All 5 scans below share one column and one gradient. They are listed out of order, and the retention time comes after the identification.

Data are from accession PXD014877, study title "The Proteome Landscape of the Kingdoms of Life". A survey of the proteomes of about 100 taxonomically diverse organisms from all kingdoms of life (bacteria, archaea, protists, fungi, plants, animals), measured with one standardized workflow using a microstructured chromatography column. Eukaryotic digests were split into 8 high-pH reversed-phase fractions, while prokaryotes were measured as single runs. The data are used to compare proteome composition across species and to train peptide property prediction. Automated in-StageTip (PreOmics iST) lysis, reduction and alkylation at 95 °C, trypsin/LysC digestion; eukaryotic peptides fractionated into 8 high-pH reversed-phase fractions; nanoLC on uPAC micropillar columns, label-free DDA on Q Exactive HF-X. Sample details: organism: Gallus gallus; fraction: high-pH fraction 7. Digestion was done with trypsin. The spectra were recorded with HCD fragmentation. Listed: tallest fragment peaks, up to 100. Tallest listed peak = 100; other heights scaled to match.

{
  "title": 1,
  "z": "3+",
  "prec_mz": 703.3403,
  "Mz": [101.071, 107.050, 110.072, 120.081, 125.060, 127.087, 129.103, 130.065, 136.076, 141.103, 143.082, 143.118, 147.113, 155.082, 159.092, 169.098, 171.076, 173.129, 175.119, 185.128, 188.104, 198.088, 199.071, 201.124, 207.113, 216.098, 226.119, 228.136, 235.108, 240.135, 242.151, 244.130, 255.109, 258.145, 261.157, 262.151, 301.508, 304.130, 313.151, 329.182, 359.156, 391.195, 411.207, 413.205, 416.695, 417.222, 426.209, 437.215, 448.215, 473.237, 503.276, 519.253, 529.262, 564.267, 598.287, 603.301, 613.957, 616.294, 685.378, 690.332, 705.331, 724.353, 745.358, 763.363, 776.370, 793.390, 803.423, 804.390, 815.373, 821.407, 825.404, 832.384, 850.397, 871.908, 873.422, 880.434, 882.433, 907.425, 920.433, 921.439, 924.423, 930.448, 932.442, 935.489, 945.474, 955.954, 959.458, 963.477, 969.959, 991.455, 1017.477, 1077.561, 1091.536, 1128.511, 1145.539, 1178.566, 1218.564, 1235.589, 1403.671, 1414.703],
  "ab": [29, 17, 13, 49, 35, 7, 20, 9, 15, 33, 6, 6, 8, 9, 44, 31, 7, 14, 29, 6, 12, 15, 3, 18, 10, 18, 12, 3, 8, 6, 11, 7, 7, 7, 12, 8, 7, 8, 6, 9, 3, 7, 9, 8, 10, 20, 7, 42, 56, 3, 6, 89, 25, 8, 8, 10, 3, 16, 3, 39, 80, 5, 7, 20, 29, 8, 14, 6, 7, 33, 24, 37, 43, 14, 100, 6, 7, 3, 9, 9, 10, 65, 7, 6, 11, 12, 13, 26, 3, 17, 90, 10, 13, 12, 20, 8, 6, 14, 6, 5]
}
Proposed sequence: KDDGISFSLQSGPAWAGSER (99%)
Assigned peaks:
Imm-Q	101.071
Imm-F	120.081
int. GP-CO	127.087
int. PA-CO	141.103
int. GP	155.082
Imm-W	159.092
int. PA	169.098
b3-H2O++	171.076
int. IS-CO	173.129
y1+	175.119
int. IS	201.124
int. SF-CO	207.113
y4-NH3++	216.098
b2-H2O+	226.119
int. SF	235.108
int. GIS-H2O	240.135
int. LQ	242.151
b2+	244.130
int. GIS	258.145
int. SGPA	313.151
int. SLQ	329.182
b3+	359.156
y3+	391.195
b8-H2O++	416.695
y8++	437.215
y4+	448.215
b9-H2O++	473.237
y5+	519.253
b5+	529.262
y11-H2O++	564.267
b6-H2O+	598.287
b6+	616.294
y6+	705.331
b7-H2O+	745.358
b7+	763.363
y7+	776.370
b8-H2O+	832.384
b8+	850.397
y8+	873.422
y18-NH3++	924.423
y9+	930.448
a9+	935.489
b9-H2O+	945.474
b9+	963.477
y10+	1017.477
b10+	1091.536
y11-NH3+	1128.511
y11+	1145.539
b11+	1178.566
b12-NH3+	1218.564
b12+	1235.589
b14+	1403.671
Recorded at 132.5 min

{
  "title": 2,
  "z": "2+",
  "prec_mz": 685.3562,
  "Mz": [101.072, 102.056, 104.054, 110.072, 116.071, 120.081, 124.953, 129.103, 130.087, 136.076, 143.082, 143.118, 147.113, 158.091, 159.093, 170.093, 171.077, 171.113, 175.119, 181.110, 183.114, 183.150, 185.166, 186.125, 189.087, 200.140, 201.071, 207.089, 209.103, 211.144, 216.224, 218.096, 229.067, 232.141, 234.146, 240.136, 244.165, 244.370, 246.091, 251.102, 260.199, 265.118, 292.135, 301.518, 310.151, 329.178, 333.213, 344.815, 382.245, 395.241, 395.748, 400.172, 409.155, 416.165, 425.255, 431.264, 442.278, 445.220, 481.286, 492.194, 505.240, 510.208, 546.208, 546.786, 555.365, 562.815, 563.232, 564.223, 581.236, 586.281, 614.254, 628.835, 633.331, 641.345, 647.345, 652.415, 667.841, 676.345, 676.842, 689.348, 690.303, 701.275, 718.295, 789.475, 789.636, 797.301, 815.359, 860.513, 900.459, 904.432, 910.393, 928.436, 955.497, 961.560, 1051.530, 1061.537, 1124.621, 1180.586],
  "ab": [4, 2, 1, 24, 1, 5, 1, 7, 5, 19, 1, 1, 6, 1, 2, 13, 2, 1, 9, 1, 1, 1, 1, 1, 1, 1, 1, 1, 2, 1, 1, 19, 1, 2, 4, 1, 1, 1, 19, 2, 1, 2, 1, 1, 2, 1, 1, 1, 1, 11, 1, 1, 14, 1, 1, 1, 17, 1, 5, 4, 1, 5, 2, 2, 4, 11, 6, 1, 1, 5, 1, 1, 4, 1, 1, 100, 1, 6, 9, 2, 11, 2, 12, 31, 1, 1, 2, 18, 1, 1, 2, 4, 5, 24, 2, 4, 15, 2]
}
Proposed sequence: NMYTAHPLPIGR (99%)
Assigned peaks:
Imm-M	104.054
Imm-H	110.072
Imm-Y	136.076
int. IG-CO	143.118
y1-NH3+	158.091
int. IG	171.113
y1+	175.119
int. AH-CO	181.110
int. PL-CO	183.150
int. AH	209.103
int. PL	211.144
a2+	218.096
b2-NH3+	229.067
y2+	232.141
b2+	246.091
int. YT	265.118
int. TAH	310.151
y7++	395.241
b3+	409.155
y4-NH3+	425.255
y4+	442.278
y9++	481.286
b4-H2O+	492.194
b4+	510.208
y5+	555.365
y10++	562.815
b5-H2O+	563.232
b5+	581.236
y6+	652.415
precursor-H2O++	676.345
precursor-NH3++	676.842
a6+	690.303
b6-NH3+	701.275
b6+	718.295
y7+	789.475
b7+	815.359
y8+	860.513
b8+	928.436
y9+	961.560
y10+	1124.621
Recorded at 89.1 min

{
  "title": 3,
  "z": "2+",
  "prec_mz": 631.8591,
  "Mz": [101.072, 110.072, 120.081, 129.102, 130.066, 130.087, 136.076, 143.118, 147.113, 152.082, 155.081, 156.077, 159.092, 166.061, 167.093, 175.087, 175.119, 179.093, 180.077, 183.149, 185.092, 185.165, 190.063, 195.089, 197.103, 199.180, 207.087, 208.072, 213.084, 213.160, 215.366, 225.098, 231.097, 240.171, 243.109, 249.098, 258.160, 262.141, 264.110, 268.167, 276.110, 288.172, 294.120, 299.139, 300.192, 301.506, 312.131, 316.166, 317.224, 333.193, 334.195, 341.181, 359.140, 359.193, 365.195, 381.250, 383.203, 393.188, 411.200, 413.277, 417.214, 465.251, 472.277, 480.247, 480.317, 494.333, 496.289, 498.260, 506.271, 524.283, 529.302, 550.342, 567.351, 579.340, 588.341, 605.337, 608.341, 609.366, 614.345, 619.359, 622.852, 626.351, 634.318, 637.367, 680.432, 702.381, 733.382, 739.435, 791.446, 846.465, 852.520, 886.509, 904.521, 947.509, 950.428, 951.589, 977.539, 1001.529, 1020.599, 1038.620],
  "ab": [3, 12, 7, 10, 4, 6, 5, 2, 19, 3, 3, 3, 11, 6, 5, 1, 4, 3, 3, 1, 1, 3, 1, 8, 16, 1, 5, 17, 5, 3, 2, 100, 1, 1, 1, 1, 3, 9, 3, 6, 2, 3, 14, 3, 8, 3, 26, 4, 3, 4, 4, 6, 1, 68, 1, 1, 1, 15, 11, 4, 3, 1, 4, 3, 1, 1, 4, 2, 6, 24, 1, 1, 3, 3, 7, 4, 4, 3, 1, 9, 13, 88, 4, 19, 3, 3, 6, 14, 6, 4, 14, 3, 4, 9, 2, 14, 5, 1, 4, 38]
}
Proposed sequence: SHSVLIPGLPDK (99%)
Assigned peaks:
Imm-H	110.072
y1-H2O+	129.102
y1-NH3+	130.087
y1+	147.113
int. PG	155.081
int. VL-CO	185.165
a2+	197.103
b2-H2O+	207.087
int. VL	213.160
b2+	225.098
y2+	262.141
int. IPG	268.167
b3-H2O+	294.120
int. SVL	300.192
b3+	312.131
y3-H2O+	341.181
y3+	359.193
int. LIPG	381.250
a4+	383.203
b4-H2O+	393.188
b4+	411.200
int. SVLI	413.277
y4+	472.277
int. PGLPD	480.247
a5+	496.289
b5-H2O+	506.271
b5+	524.283
y5+	529.302
y11-H2O++	579.340
y11++	588.341
y6-H2O+	608.341
b6-H2O+	619.359
precursor-H2O++	622.852
y6+	626.351
b6+	637.367
y7+	739.435
b8+	791.446
y8+	852.520
b9-H2O+	886.509
b9+	904.521
y9+	951.589
y10+	1038.620
Recorded at 107.7 min

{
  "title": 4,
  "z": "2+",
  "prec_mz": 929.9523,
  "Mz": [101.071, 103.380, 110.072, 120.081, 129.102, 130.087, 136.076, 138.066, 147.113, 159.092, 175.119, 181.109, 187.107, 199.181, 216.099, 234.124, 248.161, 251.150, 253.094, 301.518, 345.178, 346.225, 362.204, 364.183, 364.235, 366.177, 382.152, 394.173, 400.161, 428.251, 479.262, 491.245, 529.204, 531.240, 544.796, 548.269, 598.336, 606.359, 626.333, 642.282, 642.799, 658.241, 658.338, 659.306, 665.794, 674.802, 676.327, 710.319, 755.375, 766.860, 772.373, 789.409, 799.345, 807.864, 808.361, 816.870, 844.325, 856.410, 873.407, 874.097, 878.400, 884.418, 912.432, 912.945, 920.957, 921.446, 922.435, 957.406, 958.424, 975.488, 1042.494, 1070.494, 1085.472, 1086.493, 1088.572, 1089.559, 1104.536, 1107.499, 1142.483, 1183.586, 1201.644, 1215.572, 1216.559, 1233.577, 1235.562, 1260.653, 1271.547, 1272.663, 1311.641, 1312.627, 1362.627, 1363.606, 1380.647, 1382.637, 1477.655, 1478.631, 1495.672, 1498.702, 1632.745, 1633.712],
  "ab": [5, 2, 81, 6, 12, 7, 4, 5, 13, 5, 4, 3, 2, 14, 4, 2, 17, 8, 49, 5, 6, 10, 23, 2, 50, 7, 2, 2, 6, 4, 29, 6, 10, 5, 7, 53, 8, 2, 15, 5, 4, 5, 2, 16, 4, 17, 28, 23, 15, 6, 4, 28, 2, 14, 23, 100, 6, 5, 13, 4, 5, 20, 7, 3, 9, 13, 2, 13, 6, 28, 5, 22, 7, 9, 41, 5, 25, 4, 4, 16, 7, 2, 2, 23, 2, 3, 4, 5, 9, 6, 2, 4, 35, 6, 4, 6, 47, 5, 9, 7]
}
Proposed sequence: LLHDFEEWLQGENTK (99%)
Assigned peaks:
Imm-Q	101.071
Imm-H	110.072
Imm-F	120.081
y1-H2O+	129.102
y1-NH3+	130.087
y1+	147.113
Imm-W	159.092
a2+	199.181
int. NT	216.099
y2+	248.161
int. LH	251.150
int. HD	253.094
y3-NH3+	345.178
b3-H2O+	346.225
y3+	362.204
b3+	364.235
int. LHD	366.177
int. HDF	400.161
b4+	479.262
y4+	491.245
int. HDFE	529.204
y5-NH3+	531.240
y5+	548.269
a5+	598.336
b5+	626.333
y6-NH3+	659.306
y6+	676.327
b6+	755.375
y7+	789.409
y13-H2O++	807.864
y13-NH3++	808.361
y13++	816.870
y14++	873.407
b7+	884.418
precursor-H2O++	920.957
precursor-NH3++	921.446
y8+	975.488
b8+	1070.494
y9+	1104.536
b9+	1183.586
y10-H2O+	1215.572
y10-NH3+	1216.559
y10+	1233.577
b10+	1311.641
y11-H2O+	1362.627
y11+	1380.647
y12-H2O+	1477.655
y12+	1495.672
y13+	1632.745
Recorded at 149.8 min

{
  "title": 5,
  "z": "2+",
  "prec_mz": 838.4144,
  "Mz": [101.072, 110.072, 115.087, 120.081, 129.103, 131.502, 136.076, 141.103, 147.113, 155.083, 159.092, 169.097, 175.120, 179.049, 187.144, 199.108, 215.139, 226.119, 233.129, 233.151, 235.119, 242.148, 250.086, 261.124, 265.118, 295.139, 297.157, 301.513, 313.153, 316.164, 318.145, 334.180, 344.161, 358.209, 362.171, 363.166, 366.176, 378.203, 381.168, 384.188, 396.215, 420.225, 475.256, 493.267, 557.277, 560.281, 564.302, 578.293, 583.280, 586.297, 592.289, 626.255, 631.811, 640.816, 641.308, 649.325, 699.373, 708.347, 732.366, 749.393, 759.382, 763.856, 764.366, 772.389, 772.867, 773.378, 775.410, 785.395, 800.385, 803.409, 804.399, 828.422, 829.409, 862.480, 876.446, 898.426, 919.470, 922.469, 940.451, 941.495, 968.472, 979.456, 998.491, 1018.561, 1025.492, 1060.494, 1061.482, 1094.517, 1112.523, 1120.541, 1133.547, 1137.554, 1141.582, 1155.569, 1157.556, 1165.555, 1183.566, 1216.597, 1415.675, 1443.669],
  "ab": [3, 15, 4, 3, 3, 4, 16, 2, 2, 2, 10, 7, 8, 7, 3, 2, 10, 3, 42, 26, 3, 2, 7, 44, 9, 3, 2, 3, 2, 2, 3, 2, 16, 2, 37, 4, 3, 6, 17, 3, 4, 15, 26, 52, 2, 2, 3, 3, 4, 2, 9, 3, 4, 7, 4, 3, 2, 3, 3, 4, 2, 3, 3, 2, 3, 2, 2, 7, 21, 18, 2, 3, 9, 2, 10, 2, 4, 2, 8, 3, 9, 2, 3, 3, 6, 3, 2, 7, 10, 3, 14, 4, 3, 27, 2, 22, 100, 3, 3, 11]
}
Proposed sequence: GWHPGPPAPAGSAPYTL (99%)
Assigned peaks:
Imm-H	110.072
Imm-Y	136.076
int. PA-CO	141.103
int. PG	155.083
Imm-W	159.092
int. PA	169.097
y2-H2O+	215.139
int. PAG	226.119
int. PY-CO	233.129
y2+	233.151
int. HP	235.119
int. PY	261.124
int. YT	265.118
int. APAG	297.157
int. PAGS	313.153
int. PYT-H2O	344.161
int. PYT	362.171
y3-H2O+	378.203
b3+	381.168
int. PAGSA	384.188
y3+	396.215
int. PGPPA	420.225
y4-H2O+	475.256
y4+	493.267
y5+	564.302
b13-H2O++	583.280
b13++	592.289
b14-H2O++	631.811
b14++	640.816
y7+	708.347
b16-H2O++	763.856
a8+	772.389
b16++	772.867
b8+	800.385
precursor-H2O++	829.409
y9+	876.446
b10+	968.472
b11+	1025.492
b12-H2O+	1094.517
b12+	1112.523
y12+	1141.582
a13+	1155.569
b13-H2O+	1165.555
b13+	1183.566
b15+	1443.669
Recorded at 126.6 min